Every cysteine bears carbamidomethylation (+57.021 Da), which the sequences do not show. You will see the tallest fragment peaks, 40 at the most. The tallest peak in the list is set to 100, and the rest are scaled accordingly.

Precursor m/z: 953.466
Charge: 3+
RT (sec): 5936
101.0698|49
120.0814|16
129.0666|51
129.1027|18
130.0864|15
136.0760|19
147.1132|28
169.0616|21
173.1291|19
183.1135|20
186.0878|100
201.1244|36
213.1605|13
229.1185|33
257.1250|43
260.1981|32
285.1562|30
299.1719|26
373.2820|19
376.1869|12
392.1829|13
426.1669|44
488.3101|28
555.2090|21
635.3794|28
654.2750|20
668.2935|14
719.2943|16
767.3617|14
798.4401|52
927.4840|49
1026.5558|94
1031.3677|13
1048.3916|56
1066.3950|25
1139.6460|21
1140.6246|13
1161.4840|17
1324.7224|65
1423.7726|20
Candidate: LSSNDSDMESIAGQVGQIVEYFDILK (confident, 99%)
Modified residues: none
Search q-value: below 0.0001
Ion assignments:
y1	147.1132
y2	260.1981
y3	373.2820
y4	488.3101
y5	635.3794
y6	798.4401
y7	927.4840
y8	1026.5558
y9	1139.6460
y11	1324.7224
b2	201.1244
b7	719.2943
b10	1066.3950
y1-H2O	129.1027
y1-NH3	130.0864
b2-H2O	183.1135
b10-H2O	1048.3916
b11-H2O	1161.4840
a2	173.1291
int AG	129.0666
int GQ	186.0878
int IV	213.1605
int VE	229.1185
int AGQ	257.1250
int GQV	285.1562
int GQI	299.1719
int FDI	376.1869
int VEY	392.1829
int YFD	426.1669
int EYFD	555.2090
Imm-Q	101.0698
Imm-F	120.0814
Imm-Y	136.0760

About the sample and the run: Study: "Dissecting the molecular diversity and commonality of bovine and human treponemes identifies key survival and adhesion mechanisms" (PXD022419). Recorded for this sample: material: cell pellet. Protein digestion was performed with trypsin. Instrument | Q Exactive.